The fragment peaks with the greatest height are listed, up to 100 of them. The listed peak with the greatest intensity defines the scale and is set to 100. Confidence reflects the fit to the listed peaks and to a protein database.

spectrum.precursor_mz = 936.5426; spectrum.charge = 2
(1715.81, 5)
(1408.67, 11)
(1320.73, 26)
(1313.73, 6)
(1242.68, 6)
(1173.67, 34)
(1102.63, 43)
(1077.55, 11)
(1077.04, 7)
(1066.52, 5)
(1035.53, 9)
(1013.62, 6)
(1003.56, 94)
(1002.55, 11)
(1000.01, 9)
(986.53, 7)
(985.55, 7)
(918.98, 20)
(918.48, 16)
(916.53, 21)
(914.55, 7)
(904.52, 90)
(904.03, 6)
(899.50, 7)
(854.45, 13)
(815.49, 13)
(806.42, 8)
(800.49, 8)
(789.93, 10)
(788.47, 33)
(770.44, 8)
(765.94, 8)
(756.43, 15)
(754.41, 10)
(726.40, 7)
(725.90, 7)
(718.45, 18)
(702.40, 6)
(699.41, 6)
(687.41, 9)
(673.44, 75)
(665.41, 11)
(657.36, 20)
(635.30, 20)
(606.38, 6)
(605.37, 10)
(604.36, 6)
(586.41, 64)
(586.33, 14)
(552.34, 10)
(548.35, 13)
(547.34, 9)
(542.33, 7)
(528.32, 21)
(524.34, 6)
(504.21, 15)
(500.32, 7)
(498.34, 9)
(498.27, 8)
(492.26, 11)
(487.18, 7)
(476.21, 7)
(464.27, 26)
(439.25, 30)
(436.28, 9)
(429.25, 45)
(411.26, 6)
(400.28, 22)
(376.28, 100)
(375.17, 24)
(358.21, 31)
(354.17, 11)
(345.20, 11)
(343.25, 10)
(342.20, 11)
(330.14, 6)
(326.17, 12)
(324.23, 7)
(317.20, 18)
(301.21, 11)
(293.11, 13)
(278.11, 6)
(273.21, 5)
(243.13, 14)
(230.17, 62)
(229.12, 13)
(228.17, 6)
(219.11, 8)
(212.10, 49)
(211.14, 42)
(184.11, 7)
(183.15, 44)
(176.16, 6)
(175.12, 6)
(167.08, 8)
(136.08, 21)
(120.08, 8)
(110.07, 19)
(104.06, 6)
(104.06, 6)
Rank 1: LDLPIFAVSQDSPIK(tmt) - 99%
PTMs: a TMT 6/10/11-plex tag on K15
Formula: C84[13C]4H143N18[15N]O25
Precursor mass error: +5.3 ppm
Explained intensity: 46%
Bond coverage: 12 of 14
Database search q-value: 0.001
Measured neutral mass: 1871.071 Da
Residues whose order the peaks leave open: L1-D2, P13-I14
Labelled peaks: 120.08 [imm F], 229.12 [b2], 230.17 [whole tag], 324.23 [int. LPI], 326.17 [int. DLP], 342.20 [b3], 358.21 [int. PIF], 376.28 [y1], 411.26 [a4], 429.25 [int. PIFA], 439.25 [b4], 524.34 [a5], 528.32 [int. PIFAV], 552.34 [b5], 586.41 [y3], 673.44 [y4], 699.41 [b6], 765.94 [y12^2+], 770.44 [b7], 788.47 [y5], 899.50 [y6-NH3], 916.53 [y6], 985.55 [y7-H2O], 986.53 [y7-NH3], 1003.56 [y7], 1102.63 [y8], 1173.67 [y9], 1320.73 [y10]

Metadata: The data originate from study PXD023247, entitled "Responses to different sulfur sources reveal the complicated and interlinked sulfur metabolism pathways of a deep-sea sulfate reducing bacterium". The sample under study is from Oceanidesulfovibrio marinus. Sample conditions: run type: fraction series; strain: CS1; material: cells. The protease used was trypsin. Fragmentation by HCD; spectra measured on Q Exactive Plus.